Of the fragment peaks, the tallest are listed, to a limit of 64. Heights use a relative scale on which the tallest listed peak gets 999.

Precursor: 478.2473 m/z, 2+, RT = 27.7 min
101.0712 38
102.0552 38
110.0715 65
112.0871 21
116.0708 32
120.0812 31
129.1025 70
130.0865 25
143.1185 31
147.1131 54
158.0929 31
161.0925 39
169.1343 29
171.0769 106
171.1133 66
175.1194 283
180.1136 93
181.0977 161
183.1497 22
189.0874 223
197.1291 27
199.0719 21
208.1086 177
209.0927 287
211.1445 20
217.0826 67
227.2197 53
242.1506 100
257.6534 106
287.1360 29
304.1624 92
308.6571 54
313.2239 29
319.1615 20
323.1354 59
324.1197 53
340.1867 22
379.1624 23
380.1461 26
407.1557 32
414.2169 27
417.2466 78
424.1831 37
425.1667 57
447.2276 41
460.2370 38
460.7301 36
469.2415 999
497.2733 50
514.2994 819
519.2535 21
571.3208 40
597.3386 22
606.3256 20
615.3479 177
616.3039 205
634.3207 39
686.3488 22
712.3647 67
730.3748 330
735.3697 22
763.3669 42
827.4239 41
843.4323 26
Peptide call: QPDTPLER [99%]
Formula: C40H66N12O15 | Calculated monoisotopic mass: 954.4771 Da | Precursor mass error: +3.1 ppm | Explained intensity: 73% | Backbone bonds with an ion: 7 of 7 | Protein: Eukaryotic translation initiation factor 4 gamma 3 isoform X1 (eif4g3b, A0AC58IL91) | Location: 428-435 | Observed mass: 954.480 Da | Stretches of unproven order: none
Identified fragments: 101.07 = a1 | 102.06 = immonium E | 112.09 = immonium R-NH3 | 158.09 = y1-NH3 | 175.12 = y1 | 183.15 = internal PL-CO | 189.09 = internal DT-CO | 199.07 = internal DT-H2O | 208.11 = b2-H2O | 209.09 = b2-NH3 | 211.14 = internal PL | 217.08 = internal DT | 257.65 = y4++ | 287.14 = y2-NH3 | 304.16 = y2 | 323.14 = b3-H2O | 324.12 = b3-NH3 | 340.19 = internal PLE | 414.22 = y7++ | 417.25 = y3 | 424.18 = b4-H2O | 425.17 = b4-NH3 | 469.24 = precursor-H2O++ | 497.27 = y4-NH3 | 514.30 = y4 | 597.34 = y5-H2O | 615.35 = y5 | 634.32 = b6-H2O | 712.36 = y6-H2O | 730.37 = y6 | 763.37 = b7-H2O | 827.42 = y7

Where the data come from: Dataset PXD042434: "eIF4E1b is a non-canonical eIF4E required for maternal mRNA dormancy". Sample source (organism): Danio rerio. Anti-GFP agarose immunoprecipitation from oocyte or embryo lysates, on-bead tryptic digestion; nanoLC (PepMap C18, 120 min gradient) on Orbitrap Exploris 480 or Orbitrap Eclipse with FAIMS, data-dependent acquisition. Digestion: trypsin. The peptide ions were fragmented by HCD.